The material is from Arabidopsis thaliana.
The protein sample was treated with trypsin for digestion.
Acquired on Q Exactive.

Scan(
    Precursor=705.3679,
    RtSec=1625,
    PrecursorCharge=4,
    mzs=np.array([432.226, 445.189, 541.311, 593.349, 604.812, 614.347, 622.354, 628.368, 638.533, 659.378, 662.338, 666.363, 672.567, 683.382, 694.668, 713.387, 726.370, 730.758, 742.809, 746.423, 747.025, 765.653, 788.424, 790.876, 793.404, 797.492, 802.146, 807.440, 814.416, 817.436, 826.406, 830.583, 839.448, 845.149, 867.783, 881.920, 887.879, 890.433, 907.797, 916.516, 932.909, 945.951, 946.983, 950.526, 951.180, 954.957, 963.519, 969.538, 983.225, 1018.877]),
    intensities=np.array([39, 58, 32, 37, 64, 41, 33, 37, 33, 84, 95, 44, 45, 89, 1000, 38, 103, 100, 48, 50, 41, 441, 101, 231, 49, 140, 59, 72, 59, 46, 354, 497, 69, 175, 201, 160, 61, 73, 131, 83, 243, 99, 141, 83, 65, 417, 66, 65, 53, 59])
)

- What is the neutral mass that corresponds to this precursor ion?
  2817.442 Da, from (m/z − 1.00728) × 4.

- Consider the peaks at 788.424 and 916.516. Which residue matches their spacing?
  Observed difference: 128.092. Matching residue: lysine (K). Residue mass: 128.095.

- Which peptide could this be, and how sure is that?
  VTQIKNLIEQAEQDYEKEKLNER
Est. probability: 99%

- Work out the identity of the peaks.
  659.378 = y_5+, 788.424 = y_6+, 916.516 = y_7+, 604.812 = y_9++, 662.338 = y_10++, 726.370 = y_11++, 790.876 = y_12++, 826.406 = y_13++, 890.433 = y_14++, 954.957 = y_15++, 797.492 = b_7+, 881.920 = y_14-NH3++, 945.951 = y_15-H2O++

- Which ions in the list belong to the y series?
  y5, y6, y7, y9, y10, y11, y12, y13, y14 and y15.

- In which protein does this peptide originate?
  Chaperonin 60 subunit beta 1, chloroplastic (CPN60B1, P21240), residues 400 to 422.

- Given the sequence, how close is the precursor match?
  The error is -3.0 ppm, given a calculated m/z of 705.3700.